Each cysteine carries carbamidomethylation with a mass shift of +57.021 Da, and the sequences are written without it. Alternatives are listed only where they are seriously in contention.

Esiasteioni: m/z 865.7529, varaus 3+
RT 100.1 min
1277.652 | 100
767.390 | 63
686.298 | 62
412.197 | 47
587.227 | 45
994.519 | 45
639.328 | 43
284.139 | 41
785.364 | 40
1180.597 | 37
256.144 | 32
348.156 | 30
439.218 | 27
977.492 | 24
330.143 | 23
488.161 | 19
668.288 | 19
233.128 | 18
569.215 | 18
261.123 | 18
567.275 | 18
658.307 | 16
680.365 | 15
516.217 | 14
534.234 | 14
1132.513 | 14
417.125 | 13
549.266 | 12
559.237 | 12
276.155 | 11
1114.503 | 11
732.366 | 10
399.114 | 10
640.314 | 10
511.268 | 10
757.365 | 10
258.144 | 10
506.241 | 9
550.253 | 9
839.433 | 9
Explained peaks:
276.155	y2 +EK
439.218	y3 +Y
567.275	y4 +Q
284.139	y4^2+
680.365	y5 +L
767.390	y6 +S
994.519	y8 +QV
1180.597	y9 +W
1277.652	y10 +P
639.328	y10^2+
732.366	y11^2+ +W
686.298	b7
785.364	b8 +V
1132.513	b11 +PYS
258.144	y2-H2O
549.266	y4-H2O
550.253	y4-NH3
977.492	y8-NH3
668.288	b7-H2O
1114.503	b11-H2O
658.307	a7
233.128	int(PY-CO)
261.123	int(PY)
330.143	int(PYS-H2O)
348.156	int(PYS)
412.197	int(PWQ)
417.125	int(N(+0.98)GED)
511.268	int(PWQV)
534.234	int(PYSW)
Peptide candidates:
1) VVN(+0.98)GEDAVPYSWPWQVSLQYEK	85%
2) none of these	15%
Modifications: deamidation on N3 | Formula: C121H171N27O37 | Monoisotopic mass: 2594.2329 Da | Explained intensity: 81% | Neutral mass: 2594.237 Da

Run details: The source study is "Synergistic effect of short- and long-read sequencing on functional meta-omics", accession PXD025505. Sample details: organism: human gut metagenome; material: feces; clinical group: healthy; extract: protein fraction from sequential DNA/RNA/protein extraction, in-gel tryptic digest. The peptides result from digestion with trypsin. Acquisition was done on Q Exactive HF.